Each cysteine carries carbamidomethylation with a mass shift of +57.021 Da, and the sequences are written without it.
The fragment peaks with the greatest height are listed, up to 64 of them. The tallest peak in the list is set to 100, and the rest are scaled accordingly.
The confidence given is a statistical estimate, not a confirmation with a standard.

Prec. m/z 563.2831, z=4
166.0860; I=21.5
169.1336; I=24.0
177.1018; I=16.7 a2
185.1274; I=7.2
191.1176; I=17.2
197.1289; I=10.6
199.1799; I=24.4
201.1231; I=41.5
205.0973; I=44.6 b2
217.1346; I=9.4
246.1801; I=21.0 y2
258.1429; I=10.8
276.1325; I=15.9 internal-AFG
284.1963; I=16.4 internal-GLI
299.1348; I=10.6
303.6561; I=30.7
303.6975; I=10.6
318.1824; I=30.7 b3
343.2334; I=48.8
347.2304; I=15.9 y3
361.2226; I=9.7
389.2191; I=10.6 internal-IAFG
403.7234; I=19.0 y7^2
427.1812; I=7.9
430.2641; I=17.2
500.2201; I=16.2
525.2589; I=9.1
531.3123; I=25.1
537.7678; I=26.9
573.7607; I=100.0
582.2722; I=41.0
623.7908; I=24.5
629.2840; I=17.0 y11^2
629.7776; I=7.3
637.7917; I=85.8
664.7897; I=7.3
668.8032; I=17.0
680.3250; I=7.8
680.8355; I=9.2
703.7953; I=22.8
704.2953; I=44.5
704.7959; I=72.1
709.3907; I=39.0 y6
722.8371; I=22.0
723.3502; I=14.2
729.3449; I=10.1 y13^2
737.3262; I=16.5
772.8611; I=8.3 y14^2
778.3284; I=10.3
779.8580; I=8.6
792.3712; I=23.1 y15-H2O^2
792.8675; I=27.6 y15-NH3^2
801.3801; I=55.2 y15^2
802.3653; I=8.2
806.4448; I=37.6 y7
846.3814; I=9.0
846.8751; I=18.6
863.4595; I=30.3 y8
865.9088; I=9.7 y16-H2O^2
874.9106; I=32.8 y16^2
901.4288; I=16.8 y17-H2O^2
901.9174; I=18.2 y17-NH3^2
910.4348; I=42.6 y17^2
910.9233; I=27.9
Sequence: FGLIAFGSSLDQIGPFSQTVK with a calcium ion in place of two protons (+37.947 Da); the site is not settled
Match confidence: good
Close rivals: none found
Organism: Streptococcus mutans
Observed mass: 2249.103 Da

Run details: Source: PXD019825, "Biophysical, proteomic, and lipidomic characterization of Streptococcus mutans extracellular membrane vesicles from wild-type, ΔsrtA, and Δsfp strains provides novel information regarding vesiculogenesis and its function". Taxon: Streptococcus mutans serotype C. Experimental condition: material: cytoplasmic membrane; medium: Terleckyj defined medium; genotype: wild type. Digestion: trypsin. Instrument for these spectra: Q Exactive HF.